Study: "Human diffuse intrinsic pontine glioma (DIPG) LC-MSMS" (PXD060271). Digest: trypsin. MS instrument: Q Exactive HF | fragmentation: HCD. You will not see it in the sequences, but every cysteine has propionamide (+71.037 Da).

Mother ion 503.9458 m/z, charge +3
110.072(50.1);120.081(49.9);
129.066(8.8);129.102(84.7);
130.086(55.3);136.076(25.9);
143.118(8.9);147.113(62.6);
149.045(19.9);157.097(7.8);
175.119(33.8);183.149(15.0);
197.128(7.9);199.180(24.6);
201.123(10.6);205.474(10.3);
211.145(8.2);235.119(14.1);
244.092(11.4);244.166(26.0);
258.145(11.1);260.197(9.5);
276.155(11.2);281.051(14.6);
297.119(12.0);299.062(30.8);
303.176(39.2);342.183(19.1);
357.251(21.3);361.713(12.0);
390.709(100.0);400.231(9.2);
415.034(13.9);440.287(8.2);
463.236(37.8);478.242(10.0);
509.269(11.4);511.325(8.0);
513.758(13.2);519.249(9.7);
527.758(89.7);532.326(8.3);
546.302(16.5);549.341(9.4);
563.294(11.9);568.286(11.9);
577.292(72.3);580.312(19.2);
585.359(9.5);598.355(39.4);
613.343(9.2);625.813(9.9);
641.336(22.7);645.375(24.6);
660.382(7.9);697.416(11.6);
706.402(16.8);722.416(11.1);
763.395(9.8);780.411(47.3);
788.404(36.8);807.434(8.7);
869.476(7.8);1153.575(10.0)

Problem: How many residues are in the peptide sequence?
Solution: 12 amino acid residues.

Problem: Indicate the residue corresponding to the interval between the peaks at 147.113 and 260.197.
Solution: For a gap of 113.084, the match is leucine or isoleucine (L/I), with residue mass 113.084.

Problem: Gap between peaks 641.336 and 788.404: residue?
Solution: The spacing comes out at 147.068. That corresponds to phenylalanine (F), residue mass 147.068.

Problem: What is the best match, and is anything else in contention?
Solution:
  ERNQIFHEVPLK [98%]

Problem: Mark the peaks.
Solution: imm. H at 110.072, imm. F at 120.081, y1-H2O at 129.102, y1-NH3 at 130.086, y1 at 147.113, internal PL-CO at 183.149, internal VP at 197.128, internal PL at 211.145, y2 at 260.197, y3 at 357.251, y6++ at 361.713, b7++ at 463.236, b8-NH3++ at 519.249, b8++ at 527.758, b9-H2O++ at 568.286, b9++ at 577.292, y5 at 585.359, a5 at 613.343, b10++ at 625.813, b5 at 641.336, y6 at 722.416, b6 at 788.404, y7 at 869.476, b9 at 1153.575

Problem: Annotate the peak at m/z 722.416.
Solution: For m/z 722.416, the assignment is y6: the last 6 residues (HEVPLK), charge 1+.